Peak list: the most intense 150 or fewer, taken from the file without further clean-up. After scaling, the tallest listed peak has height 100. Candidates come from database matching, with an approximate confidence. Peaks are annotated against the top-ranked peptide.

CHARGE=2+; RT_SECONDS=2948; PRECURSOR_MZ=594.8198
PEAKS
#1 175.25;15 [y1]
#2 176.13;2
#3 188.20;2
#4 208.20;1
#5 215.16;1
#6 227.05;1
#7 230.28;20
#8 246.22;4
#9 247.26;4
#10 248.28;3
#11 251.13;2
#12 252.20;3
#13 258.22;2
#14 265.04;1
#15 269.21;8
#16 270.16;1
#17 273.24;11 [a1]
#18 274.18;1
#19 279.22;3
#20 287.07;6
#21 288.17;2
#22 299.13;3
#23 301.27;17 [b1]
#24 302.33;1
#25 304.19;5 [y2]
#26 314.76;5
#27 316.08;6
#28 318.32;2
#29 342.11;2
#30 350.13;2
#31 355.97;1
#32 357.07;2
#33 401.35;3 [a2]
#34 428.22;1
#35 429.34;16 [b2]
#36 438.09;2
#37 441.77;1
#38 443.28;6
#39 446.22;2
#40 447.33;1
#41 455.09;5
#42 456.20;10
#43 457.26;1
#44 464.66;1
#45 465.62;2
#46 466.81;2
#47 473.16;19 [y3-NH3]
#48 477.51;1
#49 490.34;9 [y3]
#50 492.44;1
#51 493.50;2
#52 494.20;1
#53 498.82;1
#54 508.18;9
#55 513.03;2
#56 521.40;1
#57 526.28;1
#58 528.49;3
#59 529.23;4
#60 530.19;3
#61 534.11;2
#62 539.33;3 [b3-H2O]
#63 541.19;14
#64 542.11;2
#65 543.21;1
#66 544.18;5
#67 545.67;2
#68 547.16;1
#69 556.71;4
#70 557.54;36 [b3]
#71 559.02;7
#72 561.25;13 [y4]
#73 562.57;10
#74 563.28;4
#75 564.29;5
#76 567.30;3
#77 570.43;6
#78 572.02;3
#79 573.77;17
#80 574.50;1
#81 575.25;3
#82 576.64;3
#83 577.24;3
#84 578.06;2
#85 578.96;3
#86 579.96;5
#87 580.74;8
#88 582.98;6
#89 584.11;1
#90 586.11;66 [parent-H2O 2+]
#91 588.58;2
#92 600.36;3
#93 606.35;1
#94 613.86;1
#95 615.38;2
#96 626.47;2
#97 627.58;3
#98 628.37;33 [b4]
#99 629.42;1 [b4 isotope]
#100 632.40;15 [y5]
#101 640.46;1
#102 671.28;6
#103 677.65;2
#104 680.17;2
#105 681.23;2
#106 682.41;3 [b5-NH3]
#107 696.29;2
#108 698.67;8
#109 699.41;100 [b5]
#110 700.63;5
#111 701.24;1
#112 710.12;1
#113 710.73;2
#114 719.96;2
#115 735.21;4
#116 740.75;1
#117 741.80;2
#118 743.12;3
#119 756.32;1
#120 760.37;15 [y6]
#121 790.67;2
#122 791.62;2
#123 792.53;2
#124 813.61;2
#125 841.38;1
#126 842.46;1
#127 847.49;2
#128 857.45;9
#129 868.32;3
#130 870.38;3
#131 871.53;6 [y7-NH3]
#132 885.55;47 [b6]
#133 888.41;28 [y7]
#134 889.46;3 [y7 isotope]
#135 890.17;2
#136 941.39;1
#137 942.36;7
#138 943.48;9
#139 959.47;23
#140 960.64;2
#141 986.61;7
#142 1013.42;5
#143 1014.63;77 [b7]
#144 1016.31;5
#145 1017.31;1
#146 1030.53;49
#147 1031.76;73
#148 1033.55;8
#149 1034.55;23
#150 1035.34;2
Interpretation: [TMT6plex]-AQQAAWER - very high
Mods: a TMT 6/10/11-plex tag on the N-terminus | Chemical formula: C49[13C]4H82N15[15N]O15 | Calculated monoisotopic mass: 1187.6250 Da | Precursor mass error: +0.0 ppm | Matched intensity: 48% | Backbone bonds with an ion: 7 of 7 | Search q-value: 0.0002 | Measured neutral mass: 1187.625 Da

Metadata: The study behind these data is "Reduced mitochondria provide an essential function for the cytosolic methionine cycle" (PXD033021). Species sampled: Paratrimastix pyriformis. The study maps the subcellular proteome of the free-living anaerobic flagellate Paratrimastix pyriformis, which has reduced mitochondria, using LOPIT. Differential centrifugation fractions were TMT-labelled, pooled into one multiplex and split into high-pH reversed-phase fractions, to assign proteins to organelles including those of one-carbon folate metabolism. Sample conditions: material: cells; tmt channels: differential centrifugation subcellular fractions (LOPIT). Protease for the digest: trypsin. Acquisition details: instrument Orbitrap Fusion, fragmentation CID. The fragment scans are low resolution (about ±0.5 m/z).